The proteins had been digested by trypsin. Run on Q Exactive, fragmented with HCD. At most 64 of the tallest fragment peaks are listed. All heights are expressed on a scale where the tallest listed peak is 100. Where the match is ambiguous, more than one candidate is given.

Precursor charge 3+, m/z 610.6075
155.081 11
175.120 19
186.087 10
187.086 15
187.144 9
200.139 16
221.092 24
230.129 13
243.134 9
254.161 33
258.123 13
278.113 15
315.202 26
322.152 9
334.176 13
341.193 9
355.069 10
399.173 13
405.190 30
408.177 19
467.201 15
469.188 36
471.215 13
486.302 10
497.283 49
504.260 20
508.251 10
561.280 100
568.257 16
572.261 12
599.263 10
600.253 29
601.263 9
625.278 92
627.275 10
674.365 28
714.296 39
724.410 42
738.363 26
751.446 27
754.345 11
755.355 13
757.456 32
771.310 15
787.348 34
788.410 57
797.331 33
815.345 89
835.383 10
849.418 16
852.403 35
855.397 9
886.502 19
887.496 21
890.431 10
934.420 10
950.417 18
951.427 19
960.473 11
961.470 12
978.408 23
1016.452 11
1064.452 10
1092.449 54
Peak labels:
y1 175.120
y2 322.152
y3 469.188
y4 568.257
y5 625.278
y6 738.363
y7 852.403
b2 254.161
b4 471.215
b5 600.253
b6 714.296
b7 815.345
b7^2 408.177
b8 978.408
b9 1092.449
y3-CH4SO 405.190
y4-CH4SO 504.260
y5-CH4SO 561.280
y6-CH4SO 674.365
y7-CH4SO 788.410
y7-NH3 835.383
b7-H2O 797.331
b7-H2O^2 399.173
a5 572.261
a7 787.348
a8 950.417
a9 1064.452
a8 isotope 951.427
Suggested sequence: RPGC(+57.02)ENTYNLGVM(+15.99)M(+15.99)R - high, 99%
PTMs: carbamidomethylation on C4, oxidation on M13 and oxidation on M14 | Elemental formula: C73H120N24O25S3 | Calculated mass: 1828.8019 Da | Bonds covered: 12 of 14 | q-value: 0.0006 | Order taken from the database: R1-P2, G3-C4